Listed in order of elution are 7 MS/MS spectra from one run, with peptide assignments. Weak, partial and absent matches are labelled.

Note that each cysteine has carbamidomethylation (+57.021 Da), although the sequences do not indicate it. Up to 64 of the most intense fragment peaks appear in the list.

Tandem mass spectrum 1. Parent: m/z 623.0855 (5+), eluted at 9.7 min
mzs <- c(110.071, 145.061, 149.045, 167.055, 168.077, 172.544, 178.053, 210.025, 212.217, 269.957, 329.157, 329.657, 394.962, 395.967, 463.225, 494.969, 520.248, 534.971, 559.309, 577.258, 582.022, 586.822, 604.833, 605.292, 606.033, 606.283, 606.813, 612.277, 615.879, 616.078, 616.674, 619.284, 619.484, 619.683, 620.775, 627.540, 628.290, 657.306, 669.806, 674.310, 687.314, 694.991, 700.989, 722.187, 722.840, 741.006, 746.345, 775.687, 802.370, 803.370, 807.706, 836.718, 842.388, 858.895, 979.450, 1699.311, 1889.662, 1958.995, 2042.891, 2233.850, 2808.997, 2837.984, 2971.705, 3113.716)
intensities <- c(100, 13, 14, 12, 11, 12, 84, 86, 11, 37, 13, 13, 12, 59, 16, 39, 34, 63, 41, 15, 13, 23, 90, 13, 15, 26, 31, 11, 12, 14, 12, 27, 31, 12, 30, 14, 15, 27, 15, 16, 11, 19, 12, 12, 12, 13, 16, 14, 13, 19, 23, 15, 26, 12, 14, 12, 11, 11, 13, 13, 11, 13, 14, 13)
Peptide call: QGSGSGHSPSRGRHGSGSGHSSSHGQHGSGSGR at M+1
Match probability: 60%
Precursor neutral mass: 3110.391 Da (M+1 peak)
Explained peaks: 110.071 [Imm-H], 520.248 [y6], 619.484 [precursor-H2O^5 isotope], 620.775 [y13++], 657.306 [y7], 619.284 [precursor-H2O^5], 842.388 [y9], 463.225 [y5], 577.258 [y12++], 979.450 [y10], 329.657 [y7++ isotope], 329.157 [y7++], 619.683 [precursor-H2O^5 2nd isotope], 168.077 [b2-H2O]

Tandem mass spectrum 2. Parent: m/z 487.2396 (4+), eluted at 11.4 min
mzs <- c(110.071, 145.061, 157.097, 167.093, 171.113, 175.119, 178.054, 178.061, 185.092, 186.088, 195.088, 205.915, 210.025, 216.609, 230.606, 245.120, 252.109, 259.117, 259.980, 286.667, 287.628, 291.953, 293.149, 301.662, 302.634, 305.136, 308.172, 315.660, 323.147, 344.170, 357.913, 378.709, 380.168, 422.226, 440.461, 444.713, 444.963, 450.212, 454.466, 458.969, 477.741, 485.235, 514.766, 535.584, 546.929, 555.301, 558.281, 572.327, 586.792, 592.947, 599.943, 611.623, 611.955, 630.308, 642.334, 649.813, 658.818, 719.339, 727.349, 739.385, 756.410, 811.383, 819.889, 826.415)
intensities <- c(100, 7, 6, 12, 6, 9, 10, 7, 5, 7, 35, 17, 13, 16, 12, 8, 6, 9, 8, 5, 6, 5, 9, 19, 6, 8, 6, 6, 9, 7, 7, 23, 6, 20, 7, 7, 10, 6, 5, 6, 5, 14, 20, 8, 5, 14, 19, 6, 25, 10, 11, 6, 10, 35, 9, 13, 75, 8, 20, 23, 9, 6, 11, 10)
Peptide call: LGHGQHGSGSGQSPSPSRGR
Match probability: 99%
Protein's organism: Homo sapiens
Precursor neutral mass: 1944.929 Da
Peptide ends: one end was not made by the enzyme
Explained peaks: 110.071 [Imm-H], 658.818 [y14++], 195.088 [int. GH], 630.308 [b6], 586.792 [y12++], 739.385 [y7-NH3], 378.709 [y7++], 422.226 [y8++], 514.766 [y10++], 727.349 [y15++], 558.281 [y11++], 485.235 [y15+++], 555.301 [y5-NH3], 649.813 [y14-H2O++], 167.093 [int. GH-CO], 819.889 [y17++], 611.955 [y19+++ isotope], 826.415 [y8-NH3], 444.963 [y18++++ isotope], 323.147 [int. HGQ], 756.410 [y7], 642.334 [y6-NH3], 175.119 [y1], 444.713 [y18++++], 344.170 [b7++], 186.088 [int. GQ], 145.061 [int. GS], 811.383 [y17-NH3++], 315.660 [b6++], 171.113 [b2], 572.327 [y5], 157.097 [int. SP-CO], 380.168 [int. GHGQ], 611.623 [y19+++], 458.969 [y19++++], 252.109 [int. GHG], 308.172 [b3], 286.667 [y5++], 546.929 [y17+++], 477.741 [y9-NH3++], 185.092 [int. SP]

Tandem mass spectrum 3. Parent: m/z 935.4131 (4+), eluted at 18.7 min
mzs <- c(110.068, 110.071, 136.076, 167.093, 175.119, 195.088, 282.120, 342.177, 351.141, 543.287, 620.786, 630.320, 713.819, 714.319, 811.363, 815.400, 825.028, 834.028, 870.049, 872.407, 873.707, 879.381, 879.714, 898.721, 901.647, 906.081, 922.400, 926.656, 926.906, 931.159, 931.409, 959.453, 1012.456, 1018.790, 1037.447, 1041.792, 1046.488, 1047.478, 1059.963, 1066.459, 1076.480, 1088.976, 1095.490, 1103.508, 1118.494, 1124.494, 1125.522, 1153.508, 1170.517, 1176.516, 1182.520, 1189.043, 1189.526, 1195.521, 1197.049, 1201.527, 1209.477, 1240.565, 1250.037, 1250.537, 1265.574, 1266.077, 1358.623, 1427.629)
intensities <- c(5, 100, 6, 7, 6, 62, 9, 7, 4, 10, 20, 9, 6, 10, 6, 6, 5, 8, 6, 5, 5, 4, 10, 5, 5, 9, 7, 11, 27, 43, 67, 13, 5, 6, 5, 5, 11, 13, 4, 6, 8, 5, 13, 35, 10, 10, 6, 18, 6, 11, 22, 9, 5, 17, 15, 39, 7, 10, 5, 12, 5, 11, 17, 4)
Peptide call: HGSSSGSSSSYGQHGSGSRQSLGHGQ(+0.98)HGSGSGQSPSPSR
Match probability: 80%
Competing matches: HGSSSGSSSSYGQHGSGSRQ(+0.98)SLGHGQHGSGSGQSPSPSR, 5%
Protein's organism: Homo sapiens
Precursor neutral mass: 3737.623 Da
Explained peaks under the best match: 110.071 [Imm-H], 931.409 [precursor-NH3++++ isotope], 195.088 [b2], 931.159 [precursor-NH3++++], 1103.508 [y12], 620.786 [y13++], 1197.049 [y25++], 959.453 [y10], 1250.537 [b26++ isotope], 1046.488 [y11], 1266.077 [y26++ isotope], 1176.516 [b25-H2O++], 714.319 [y15++ isotope], 543.287 [y5], 1240.565 [y13], 879.714 [b27+++ isotope], 630.320 [y6], 282.120 [b3], 1209.477 [b13], 167.093 [a2], 342.177 [y3-NH3], 713.819 [y15++], 136.076 [Imm-Y], 175.119 [y1], 815.400 [y8], 1250.037 [b26++], 1265.574 [y26++], 351.141 [b4-H2O], 1059.963 [b22++], 879.381 [b27+++]

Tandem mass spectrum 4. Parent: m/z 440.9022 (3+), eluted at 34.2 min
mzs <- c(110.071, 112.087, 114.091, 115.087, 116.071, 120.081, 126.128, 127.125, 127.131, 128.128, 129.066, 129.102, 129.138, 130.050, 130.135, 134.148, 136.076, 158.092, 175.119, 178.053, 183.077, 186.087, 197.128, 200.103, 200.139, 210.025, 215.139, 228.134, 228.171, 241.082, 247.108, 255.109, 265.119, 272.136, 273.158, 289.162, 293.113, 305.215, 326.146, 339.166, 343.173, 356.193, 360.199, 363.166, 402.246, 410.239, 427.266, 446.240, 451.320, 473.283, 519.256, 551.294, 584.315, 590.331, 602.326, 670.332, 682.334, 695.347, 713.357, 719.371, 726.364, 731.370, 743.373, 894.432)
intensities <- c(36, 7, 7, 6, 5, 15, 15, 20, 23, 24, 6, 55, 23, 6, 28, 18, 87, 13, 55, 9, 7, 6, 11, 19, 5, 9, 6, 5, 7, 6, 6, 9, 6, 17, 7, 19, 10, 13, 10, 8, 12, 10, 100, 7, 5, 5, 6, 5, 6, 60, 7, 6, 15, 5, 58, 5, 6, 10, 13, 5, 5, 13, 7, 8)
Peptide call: VKAQYEEIANR
Match probability: 98%
Protein's organism: Homo sapiens
Precursor neutral mass: 1319.685 Da
Peptide ends: one end was not made by the enzyme
Explained peaks: 360.199 [y3], 136.076 [Imm-Y], 473.283 [y4], 602.326 [y5], 175.119 [y1], 289.162 [y2], 200.103 [int. AQ], 272.136 [y2-NH3], 584.315 [y5-H2O], 713.357 [y6-H2O], 731.370 [y6], 158.092 [y1-NH3], 343.173 [y3-NH3], 293.113 [int. YE], 894.432 [y7], 228.171 [b2], 112.087 [Imm-R-NH3], 363.166 [int. AQY], 427.266 [b4], 186.087 [int. AN], 265.119 [int. YE-CO], 590.331 [b5], 410.239 [b4-NH3], 200.139 [int. KA], 719.371 [b6]

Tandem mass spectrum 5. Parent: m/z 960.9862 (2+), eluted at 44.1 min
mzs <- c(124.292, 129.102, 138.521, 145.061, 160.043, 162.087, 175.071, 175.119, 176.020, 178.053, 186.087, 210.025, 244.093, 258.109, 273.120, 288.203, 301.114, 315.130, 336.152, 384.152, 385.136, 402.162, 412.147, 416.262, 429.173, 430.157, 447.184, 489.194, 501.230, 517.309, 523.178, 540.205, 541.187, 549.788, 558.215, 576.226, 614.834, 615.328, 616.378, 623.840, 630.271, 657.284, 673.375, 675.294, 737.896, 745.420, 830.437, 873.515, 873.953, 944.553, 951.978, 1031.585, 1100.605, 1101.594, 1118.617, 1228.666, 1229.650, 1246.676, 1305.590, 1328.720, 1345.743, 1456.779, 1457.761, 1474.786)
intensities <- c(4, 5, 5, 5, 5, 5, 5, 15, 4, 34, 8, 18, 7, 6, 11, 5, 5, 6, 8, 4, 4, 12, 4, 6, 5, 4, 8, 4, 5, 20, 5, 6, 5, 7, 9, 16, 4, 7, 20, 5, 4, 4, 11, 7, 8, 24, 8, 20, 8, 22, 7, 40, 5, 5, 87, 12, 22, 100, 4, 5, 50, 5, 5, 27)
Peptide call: SSSGQEVQSSAKEVTQLR
Match probability: 99%
Protein's organism: Homo sapiens
Precursor neutral mass: 1919.958 Da
Peptide ends: one end was not made by the enzyme
Explained peaks: 1246.676 [y11], 1118.617 [y10], 1345.743 [y12], 1031.585 [y9], 1474.786 [y13], 745.420 [y6], 944.553 [y8], 1229.650 [y11-NH3], 616.378 [y5], 873.515 [y7], 517.309 [y4], 576.226 [b6], 175.119 [y1], 1228.666 [y11-H2O], 402.162 [int. SGQE], 273.120 [int. SGQ], 673.375 [y12++], 558.215 [b6-H2O], 830.437 [y15++], 447.184 [b5], 873.953 [y16++], 186.087 [int. GQ], 737.896 [y13++], 675.294 [b7], 615.328 [y11-NH3++], 951.978 [precursor-H2O++], 244.093 [b3-H2O], 315.130 [int. GQE], 416.262 [y3], 258.109 [int. QE], 1100.605 [y10-H2O], 623.840 [y11++], 1457.761 [y13-NH3], 1101.594 [y10-NH3], 429.173 [b5-H2O], 288.203 [y2], 1456.779 [y13-H2O], 301.114 [b4-H2O], 1328.720 [y12-NH3], 145.061 [int. SG], 175.071 [b2], 430.157 [b5-NH3], 657.284 [b7-H2O], 1305.590 [b13], 614.834 [y11-H2O++]

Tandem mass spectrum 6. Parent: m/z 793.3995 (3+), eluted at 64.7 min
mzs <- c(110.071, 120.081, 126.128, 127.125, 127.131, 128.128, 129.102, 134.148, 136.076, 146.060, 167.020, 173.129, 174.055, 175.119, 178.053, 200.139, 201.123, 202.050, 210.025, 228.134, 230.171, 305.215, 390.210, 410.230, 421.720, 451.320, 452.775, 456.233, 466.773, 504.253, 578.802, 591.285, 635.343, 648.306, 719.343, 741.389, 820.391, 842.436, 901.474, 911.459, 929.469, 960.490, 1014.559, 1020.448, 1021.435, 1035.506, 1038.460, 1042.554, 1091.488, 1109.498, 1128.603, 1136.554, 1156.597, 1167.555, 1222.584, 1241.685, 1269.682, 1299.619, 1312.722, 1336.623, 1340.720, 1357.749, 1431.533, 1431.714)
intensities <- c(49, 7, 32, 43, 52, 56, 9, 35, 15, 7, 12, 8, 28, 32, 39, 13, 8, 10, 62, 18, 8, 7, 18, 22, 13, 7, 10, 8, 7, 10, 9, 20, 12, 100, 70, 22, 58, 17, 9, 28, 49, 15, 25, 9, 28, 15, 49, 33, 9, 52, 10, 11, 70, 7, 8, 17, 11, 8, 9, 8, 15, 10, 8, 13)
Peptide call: VNERIETSINLAW(+31.99)TAGSNNTR
Match probability: 90%
Protein's organism: Mus musculus
Precursor neutral mass: 2377.177 Da
Explained peaks: 648.306 [y6], 1156.597 [b10], 719.343 [y7], 820.391 [y8], 1109.498 [y10], 1038.460 [y9], 929.469 [b8], 1042.554 [b9], 175.119 [y1], 1021.435 [y9-NH3], 911.459 [b8-H2O], 1014.559 [a9], 741.389 [b6], 591.285 [y5], 390.210 [y3], 228.134 [int. IN], 842.436 [b7], 1241.685 [a11], 1340.720 [b12], 200.139 [int. IN-CO], 421.720 [b7++], 635.343 [b11++], 1269.682 [b11], 1128.603 [a10], 504.253 [y4], 1091.488 [y10-H2O], 1312.722 [a12], 1020.448 [y9-H2O], 901.474 [a8], 578.802 [b10++], 456.233 [b8-H2O++], 1336.623 [y12], 173.129 [int. SI-CO], 1222.584 [y11], 201.123 [int. SI]

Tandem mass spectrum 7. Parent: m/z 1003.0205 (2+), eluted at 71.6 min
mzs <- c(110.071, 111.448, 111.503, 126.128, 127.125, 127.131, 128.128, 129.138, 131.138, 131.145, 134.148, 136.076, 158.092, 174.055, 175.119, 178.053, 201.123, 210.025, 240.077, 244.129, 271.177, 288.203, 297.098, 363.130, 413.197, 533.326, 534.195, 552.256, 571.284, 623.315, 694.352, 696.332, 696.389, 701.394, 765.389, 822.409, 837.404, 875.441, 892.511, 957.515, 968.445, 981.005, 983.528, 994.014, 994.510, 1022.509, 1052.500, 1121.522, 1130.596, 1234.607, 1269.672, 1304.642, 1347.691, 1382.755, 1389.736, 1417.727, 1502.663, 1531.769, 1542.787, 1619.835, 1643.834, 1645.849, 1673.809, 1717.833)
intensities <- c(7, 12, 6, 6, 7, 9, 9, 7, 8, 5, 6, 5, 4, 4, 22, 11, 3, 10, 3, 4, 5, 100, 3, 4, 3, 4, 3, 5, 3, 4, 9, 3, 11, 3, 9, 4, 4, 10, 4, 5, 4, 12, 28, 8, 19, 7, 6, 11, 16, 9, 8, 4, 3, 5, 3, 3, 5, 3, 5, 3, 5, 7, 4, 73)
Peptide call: SGVTTCLRFPGQLNADLR
Match probability: 90%
Precursor neutral mass: 2004.026 Da
Peptide ends: one end was not made by the enzyme
Explained peaks: 288.203 [y2], 1717.833 [b16], 983.528 [y9], 175.119 [y1], 994.510 [precursor-NH3++], 1130.596 [y10], 875.441 [b8], 994.014 [precursor-H2O++], 1269.672 [y11-NH3], 1022.509 [b9], 1542.787 [y13-NH3], 271.177 [y2-NH3], 1643.834 [y14-NH3], 1382.755 [y12-NH3], 244.129 [b3], 1304.642 [b12], 158.092 [y1-NH3], 1389.736 [a13], 201.123 [int. VT], 1531.769 [b14], 701.394 [y6], 1417.727 [b13], 571.284 [y5-NH3]

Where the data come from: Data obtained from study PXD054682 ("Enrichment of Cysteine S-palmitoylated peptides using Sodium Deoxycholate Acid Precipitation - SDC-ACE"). The study covers Acyrthosiphon pisum and Mus musculus. Conditions of this sample: material: tissue membrane protein fraction (pooled TMT mix of six tissues); tmt channels: kidney, heart, brain, liver, brown adipose tissue, white adipose tissue (2 replicates each), tissue mixture; extract: SDC-ACE enriched de-palmitoylated peptides; method: TMTpro labelling, high pH RP fractionation, Orbitrap Exploris 480, HCD; fraction: high pH fraction 02. Proteins were digested with trypsin. For these spectra the fragmentation method was HCD.